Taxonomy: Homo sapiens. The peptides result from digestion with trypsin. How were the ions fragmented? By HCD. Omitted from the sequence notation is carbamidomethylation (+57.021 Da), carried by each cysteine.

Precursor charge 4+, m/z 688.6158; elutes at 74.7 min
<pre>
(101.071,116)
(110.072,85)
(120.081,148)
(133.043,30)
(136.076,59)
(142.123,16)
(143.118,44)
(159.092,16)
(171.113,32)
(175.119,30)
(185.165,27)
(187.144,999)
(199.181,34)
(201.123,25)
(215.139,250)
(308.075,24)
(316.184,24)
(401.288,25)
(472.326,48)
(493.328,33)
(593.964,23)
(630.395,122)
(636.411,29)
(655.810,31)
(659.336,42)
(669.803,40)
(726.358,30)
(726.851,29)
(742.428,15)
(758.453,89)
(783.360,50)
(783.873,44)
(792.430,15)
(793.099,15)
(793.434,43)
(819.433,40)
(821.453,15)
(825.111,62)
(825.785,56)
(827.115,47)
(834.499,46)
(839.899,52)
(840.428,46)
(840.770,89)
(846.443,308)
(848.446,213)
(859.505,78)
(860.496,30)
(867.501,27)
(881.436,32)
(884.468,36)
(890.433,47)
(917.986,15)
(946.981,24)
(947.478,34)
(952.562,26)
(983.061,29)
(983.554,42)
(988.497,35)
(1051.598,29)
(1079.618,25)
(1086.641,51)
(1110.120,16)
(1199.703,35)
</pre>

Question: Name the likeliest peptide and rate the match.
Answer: TICM(ox)QHGPLLTFHLNLTQGTALIR 0.99

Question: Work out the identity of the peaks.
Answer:
imm(Q) 101.071
imm(H) 110.072
imm(F) 120.081
imm(C(cam)) 133.043
y1 175.119
a2 187.144
b2 215.139
internal-CM(ox) 308.075
y3 401.288
y4 472.326
b15+++ 593.964
y6 630.395
y13++ 742.428
y7 758.453
y21+++ 793.099
y22+++ 846.443
y8 859.505
b15-H2O++ 881.436
b15++ 890.433
b16++ 946.981
b16++ isotope 947.478
y18++ 983.061
y18++ isotope 983.554
b17-H2O++ 988.497
y19++ 1051.598
y10 1086.641
y11 1199.703

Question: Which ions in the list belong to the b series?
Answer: b2, b15 and b16.

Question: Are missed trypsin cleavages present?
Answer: None.